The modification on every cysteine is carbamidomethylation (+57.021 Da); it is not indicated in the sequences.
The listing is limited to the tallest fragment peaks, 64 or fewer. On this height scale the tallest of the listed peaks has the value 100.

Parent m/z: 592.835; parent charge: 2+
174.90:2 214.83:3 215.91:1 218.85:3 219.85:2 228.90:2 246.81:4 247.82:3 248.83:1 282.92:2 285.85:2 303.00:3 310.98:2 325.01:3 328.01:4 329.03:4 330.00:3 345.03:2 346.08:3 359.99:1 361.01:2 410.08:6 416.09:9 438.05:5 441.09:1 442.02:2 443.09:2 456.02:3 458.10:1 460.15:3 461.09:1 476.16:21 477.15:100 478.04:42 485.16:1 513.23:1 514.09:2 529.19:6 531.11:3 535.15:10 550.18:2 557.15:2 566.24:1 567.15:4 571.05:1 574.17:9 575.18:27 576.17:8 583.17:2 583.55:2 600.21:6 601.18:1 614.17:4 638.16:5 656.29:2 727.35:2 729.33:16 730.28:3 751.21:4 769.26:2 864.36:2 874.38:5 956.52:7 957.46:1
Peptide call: EVGGIEALLQR
Probability correct: 0.99
Molecular formula: C51H89N15O17
Monoisotopic mass: 1183.6561 Da
Share of listed intensity explained: 21%
Bonds covered: 6 of 10
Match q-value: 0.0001
Neutral mass: 1183.655 Da
Order not shown by the fragments: E1-V2, G3-I5, Q10-R11
Fragment annotation: 303.00: y2, 325.01: b4-H2O, 416.09: y3, 438.05: b5-H2O, 456.02: b5, 529.19: y4, 557.15: a6, 567.15: b6-H2O, 600.21: y5, 601.18: y5 13C, 638.16: b7-H2O, 729.33: y6, 730.28: y6 13C, 751.21: b8-H2O, 769.26: b8, 864.36: b9-H2O, 956.52: y9, 957.46: y9 13C

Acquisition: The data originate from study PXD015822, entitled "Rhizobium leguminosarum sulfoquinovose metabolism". The origin of the sample is Rhizobium cf. leguminosarum. The sample: material: whole cell lysate; treatment: sulfoquinovose. Proteolytic enzyme: trypsin. Acquisition details: instrument LTQ Orbitrap Elite, fragmentation CID. Expect fragment mass errors of up to 0.5 m/z.